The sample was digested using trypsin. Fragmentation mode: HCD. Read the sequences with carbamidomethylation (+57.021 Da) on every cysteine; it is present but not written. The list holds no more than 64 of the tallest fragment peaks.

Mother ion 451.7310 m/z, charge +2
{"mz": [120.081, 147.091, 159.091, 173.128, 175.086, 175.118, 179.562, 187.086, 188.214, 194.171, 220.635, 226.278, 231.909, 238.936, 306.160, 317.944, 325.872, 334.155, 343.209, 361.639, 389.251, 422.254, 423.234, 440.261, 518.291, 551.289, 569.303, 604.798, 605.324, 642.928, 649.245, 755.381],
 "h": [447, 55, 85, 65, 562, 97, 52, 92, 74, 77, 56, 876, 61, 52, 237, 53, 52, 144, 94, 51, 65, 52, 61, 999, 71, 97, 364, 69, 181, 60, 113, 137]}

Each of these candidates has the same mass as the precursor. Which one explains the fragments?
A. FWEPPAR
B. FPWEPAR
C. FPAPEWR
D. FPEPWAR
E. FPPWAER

Which one? A, FWEPPAR. The b and y ions that match come to 7 for A, 3 for B, 2 for C, 2 for D and 2 for E.

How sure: 0.99
Labelled peaks:
* 120.081 = imm(F)
* 159.091 = imm(W)
* 175.118 = y1
* 220.635 = y4²⁺
* 306.160 = a2
* 334.155 = b2
* 343.209 = y3
* 422.254 = y4-H2O
* 423.234 = y4-NH3
* 440.261 = y4
* 551.289 = y5-H2O
* 569.303 = y5
* 755.381 = y6